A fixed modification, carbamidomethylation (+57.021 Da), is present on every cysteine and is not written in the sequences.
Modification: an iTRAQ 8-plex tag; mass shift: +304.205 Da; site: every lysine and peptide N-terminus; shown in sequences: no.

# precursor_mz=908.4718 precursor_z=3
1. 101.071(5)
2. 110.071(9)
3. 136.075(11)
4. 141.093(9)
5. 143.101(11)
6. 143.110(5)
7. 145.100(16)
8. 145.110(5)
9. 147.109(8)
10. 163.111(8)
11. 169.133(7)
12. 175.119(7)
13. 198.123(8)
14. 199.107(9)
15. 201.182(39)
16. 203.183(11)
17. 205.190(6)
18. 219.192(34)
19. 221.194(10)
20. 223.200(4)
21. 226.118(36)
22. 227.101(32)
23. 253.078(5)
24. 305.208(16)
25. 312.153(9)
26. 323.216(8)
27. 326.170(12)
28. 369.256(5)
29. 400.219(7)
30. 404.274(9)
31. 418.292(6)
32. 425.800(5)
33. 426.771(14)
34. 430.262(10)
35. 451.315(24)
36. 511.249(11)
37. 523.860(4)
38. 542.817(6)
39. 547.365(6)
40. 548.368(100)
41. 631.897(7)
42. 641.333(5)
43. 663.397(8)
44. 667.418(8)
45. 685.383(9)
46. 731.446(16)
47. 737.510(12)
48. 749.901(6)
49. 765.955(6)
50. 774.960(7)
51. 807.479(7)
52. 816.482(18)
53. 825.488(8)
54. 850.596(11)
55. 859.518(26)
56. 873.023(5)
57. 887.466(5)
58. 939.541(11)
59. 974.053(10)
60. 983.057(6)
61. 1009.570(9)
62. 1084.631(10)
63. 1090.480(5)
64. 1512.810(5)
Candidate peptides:
1. KDMLTGDEM[+15.9949]FTDTYK | 50%
Measured neutral mass: 2722.394 Da
Assignments:
451.315 y1
737.510 b1
369.256 b1++
426.771 b2++
685.383 b7++
749.901 b8++
136.075 imm. Y
305.208 whole tag

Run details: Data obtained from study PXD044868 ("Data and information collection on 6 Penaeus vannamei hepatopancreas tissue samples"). The sample derives from Penaeus vannamei. Sample details: material: hepatopancreas; treatment: white spot syndrome virus infection; time: 12 h post infection. The sample was digested using trypsin. Recorded on Q Exactive HF.